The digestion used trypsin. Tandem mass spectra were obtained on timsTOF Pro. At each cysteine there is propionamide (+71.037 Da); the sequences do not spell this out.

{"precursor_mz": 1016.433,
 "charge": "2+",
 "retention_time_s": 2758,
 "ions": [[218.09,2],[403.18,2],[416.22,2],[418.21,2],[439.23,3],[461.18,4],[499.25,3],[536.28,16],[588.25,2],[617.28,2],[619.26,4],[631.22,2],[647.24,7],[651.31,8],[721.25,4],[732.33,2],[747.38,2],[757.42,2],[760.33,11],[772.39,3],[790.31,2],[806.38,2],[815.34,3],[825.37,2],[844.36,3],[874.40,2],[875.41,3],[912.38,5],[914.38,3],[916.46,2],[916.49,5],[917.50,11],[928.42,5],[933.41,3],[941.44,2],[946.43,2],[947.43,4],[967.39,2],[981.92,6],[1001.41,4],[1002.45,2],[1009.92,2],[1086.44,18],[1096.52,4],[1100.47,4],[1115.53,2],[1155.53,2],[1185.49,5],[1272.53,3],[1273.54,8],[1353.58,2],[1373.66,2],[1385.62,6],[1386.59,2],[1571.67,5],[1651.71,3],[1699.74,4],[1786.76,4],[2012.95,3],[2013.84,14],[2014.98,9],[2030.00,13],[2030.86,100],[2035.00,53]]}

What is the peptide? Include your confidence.
ACSQGELSVCSCDPYTR - 99%

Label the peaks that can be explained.
439.23 -> y3; 461.18 -> b4; 536.28 -> y4; 647.24 -> b6; 651.31 -> y5; 732.33 -> a7; 760.33 -> b7; 825.37 -> y6; 912.38 -> y7; 928.42 -> b9-H2O; 946.43 -> b9; 1086.44 -> y8; 1185.49 -> y9; 1272.53 -> y10; 1385.62 -> y11; 1571.67 -> y13; 1699.74 -> y14; 1786.76 -> y15

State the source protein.
Protein Wnt-2b (WNT2B, Q93097), residues 157 to 173.

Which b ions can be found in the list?
b4, b6, b7 and b9.